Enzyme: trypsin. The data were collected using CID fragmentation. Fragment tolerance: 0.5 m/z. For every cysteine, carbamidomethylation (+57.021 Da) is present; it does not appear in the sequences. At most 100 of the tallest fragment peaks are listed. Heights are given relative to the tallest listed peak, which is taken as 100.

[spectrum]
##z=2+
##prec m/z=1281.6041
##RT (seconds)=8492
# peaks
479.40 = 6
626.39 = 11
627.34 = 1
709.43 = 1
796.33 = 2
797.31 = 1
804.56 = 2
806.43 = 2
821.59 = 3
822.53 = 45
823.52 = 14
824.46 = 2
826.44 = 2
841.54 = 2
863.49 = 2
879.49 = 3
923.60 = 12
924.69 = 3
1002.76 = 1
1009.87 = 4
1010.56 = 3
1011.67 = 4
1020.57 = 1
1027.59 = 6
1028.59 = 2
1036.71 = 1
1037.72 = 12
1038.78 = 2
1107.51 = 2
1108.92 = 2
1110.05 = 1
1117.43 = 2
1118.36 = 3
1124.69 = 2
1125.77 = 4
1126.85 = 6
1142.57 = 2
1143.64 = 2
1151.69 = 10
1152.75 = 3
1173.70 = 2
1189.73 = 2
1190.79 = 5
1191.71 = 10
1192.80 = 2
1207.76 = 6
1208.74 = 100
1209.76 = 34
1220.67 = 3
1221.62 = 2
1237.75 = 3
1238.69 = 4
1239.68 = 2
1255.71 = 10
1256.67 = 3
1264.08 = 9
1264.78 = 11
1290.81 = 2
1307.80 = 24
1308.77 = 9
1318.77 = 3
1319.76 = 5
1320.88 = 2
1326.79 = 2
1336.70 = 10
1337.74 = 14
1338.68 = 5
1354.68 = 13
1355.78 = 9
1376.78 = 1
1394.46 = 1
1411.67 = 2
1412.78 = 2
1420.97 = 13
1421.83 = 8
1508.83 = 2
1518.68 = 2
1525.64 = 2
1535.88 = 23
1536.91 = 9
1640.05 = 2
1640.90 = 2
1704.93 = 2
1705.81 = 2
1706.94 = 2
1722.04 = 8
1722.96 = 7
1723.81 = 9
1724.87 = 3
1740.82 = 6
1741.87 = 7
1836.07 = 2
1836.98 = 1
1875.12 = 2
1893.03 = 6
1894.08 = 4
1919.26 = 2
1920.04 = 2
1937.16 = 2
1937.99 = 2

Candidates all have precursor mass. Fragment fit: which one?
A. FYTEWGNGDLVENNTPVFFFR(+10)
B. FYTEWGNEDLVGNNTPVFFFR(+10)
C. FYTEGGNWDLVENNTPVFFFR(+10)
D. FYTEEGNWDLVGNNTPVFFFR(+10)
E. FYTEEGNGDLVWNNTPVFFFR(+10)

Best fit: D

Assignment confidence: confident
Explained peaks: 479.40 y3, 626.39 y4, 822.53 y6, 923.60 y7, 1037.72 y8, 1151.69 y9, 1208.74 y10, 1307.80 y11, 1420.97 y12, 1535.88 y13, 1722.04 y14, 1836.07 y15, 1893.03 y16, 1011.67 y17^2, 1126.85 y19^2, 841.54 b7, 1027.59 b8, 1142.57 b9, 1255.71 b10, 1354.68 b11, 1411.67 b12, 1525.64 b13, 1740.82 b15, 1190.79 y10-18, 1191.71 y10-17, 1704.93 y14-17, 1875.12 y16-18, 709.43 b6-18, 1010.56 b8-17, 1237.75 b10-18, 1238.69 b10-17, 1336.70 b11-18, 1337.74 b11-17, 1508.83 b13-17, 1723.81 b15-17, 627.34 y4 M+1, 924.69 y7 M+1, 1028.59 b8 M+1, 1038.78 y8 M+1, 1143.64 b9 M+1, 1152.75 y9 M+1, 1192.80 y10-17 M+1, 1209.76 y10 M+1, 1239.68 b10-17 M+1, 1256.67 b10 M+1, 1308.77 y11 M+1, 1338.68 b11-17 M+1, 1355.78 b11 M+1, 1421.83 y12 M+1, 1536.91 y13 M+1, 1705.81 y14-17 M+1, 1724.87 b15-17 M+1, 1741.87 b15 M+1, 1836.98 y15 M+1, 1894.08 y16 M+1